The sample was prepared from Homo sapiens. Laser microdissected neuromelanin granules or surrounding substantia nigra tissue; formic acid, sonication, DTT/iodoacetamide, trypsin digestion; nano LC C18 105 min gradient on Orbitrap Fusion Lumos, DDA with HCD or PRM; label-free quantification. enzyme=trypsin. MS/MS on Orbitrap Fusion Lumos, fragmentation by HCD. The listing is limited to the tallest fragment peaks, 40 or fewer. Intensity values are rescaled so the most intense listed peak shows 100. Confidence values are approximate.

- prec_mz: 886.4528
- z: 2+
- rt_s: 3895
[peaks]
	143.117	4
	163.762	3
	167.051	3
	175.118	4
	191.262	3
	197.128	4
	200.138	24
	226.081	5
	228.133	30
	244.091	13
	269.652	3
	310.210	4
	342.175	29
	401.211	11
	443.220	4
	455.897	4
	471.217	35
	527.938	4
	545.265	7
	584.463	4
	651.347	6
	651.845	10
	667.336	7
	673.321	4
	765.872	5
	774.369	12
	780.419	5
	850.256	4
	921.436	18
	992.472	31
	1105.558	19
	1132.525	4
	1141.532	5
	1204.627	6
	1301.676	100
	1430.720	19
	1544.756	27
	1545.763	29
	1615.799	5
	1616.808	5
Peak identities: 175.118: y1 +R | 401.211: y3 +PE | 545.265: y5 +GS | 673.321: y6 +Q | 774.369: y7 +T | 921.436: y8 +F | 992.472: y9 +A | 1105.558: y10 +L | 1204.627: y11 +V | 1301.676: y12 +P | 651.347: y12++ | 1430.720: y13 +E | 1544.756: y14 +N | 1615.799: y15 +A | 228.133: b2 +[+57.0215]-VA | 342.175: b3 +N | 471.217: b4 +E | 667.336: b6 +PV | 780.419: b7 +L | 200.138: a2 | 443.220: a4 | 197.128: PV internal | 226.081: NE-H2O internal | 244.091: NE internal | 310.210: PVL internal | 1545.763: y14 13C | 1616.808: y15 13C
Call: [+57.0215]-VANEPVLAFTQGSPER (0.85) / something unlisted (0.15)
Elemental formula: C77H122N22O26
Theoretical neutral mass: 1770.8901 Da
Precursor error: +0.6 ppm
Matched intensity: 89%
Precursor neutral mass: 1770.891 Da
Order not shown by the fragments: G12-S13, P14-E15